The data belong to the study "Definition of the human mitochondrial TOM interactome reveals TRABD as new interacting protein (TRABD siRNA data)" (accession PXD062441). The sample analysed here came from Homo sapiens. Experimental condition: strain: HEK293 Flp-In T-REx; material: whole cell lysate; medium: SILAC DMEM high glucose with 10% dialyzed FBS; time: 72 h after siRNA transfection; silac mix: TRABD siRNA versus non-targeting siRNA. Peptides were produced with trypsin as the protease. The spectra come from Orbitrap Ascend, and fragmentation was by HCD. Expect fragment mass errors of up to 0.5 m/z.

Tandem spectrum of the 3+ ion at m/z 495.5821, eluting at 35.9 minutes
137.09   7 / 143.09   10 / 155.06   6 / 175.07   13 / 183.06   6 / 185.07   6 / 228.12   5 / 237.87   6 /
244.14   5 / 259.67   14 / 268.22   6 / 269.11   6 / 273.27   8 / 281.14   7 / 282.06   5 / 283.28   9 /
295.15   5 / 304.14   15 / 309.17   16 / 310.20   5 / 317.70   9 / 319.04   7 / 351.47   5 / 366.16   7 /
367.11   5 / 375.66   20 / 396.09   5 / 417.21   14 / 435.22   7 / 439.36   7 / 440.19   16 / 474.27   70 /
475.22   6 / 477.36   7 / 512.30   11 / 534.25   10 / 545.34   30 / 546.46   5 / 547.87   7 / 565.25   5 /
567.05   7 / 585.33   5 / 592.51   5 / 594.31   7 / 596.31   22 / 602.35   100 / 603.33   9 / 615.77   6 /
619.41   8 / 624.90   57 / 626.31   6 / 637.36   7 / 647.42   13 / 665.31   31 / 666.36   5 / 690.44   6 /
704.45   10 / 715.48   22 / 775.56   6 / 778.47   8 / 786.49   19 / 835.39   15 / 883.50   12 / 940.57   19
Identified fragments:
175.07  y1
228.12  b2-H2O
273.27  y5^2+ or b5^2+
304.14  y2
417.21  y3
474.27  y4
475.22  y4 isotope
545.34  y5
546.46  y5 isotope
602.35  y6
603.33  y6 isotope
715.48  y7
786.49  y8
883.50  y9 or b9
940.57  y10 or b10
Possible identities: {"(cam)-MGPAMGPALGAGIER": "30%", "M(cam)GPAMGPALGAGIER": "25%", "MGPAM(cam)GPALGAGIER": "20%"}
Observed mass: 1483.724 Da